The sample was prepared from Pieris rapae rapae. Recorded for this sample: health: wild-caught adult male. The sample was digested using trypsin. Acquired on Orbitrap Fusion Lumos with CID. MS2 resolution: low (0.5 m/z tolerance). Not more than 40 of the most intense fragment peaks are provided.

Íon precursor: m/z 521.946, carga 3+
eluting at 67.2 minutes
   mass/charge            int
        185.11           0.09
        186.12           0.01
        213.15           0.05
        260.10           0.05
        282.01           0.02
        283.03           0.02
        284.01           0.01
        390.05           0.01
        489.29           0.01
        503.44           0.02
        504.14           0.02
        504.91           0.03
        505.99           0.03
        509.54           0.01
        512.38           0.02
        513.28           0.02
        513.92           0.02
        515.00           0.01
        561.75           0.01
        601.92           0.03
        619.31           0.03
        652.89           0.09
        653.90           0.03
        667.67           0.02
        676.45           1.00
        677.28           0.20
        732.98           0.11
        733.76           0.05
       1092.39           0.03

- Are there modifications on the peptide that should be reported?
  No.

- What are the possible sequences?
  {"VINDEITKFEDLK": "99%"}

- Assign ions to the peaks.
  676.45 (y11++), 732.98 (y12++), 185.11 (a2), 652.89 (b11++), 260.10 (y2), 213.15 (b2), 619.31 (y10++)